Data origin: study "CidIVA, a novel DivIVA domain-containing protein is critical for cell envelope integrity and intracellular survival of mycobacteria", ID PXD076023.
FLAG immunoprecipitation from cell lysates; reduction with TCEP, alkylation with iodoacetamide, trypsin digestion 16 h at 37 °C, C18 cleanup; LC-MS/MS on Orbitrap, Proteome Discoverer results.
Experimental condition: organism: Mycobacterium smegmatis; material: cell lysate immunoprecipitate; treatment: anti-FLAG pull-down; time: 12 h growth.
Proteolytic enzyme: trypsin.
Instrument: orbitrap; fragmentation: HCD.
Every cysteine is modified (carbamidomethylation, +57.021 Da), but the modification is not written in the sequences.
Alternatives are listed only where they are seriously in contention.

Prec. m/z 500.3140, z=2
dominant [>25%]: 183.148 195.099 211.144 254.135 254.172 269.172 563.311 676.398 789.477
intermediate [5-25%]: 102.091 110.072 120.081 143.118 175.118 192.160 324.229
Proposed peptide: LPLLTSLSR (99%)
Modified residues: none
Monoisotopic mass: 998.6124 Da
Share of listed intensity explained: 60%
Cleavages seen: 4 of 8
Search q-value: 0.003
Fragment matches: 211.144: b2; 676.398: y6; 563.311: y5; 183.148: a2; 789.477: y7; 324.229: b3; 175.118: y1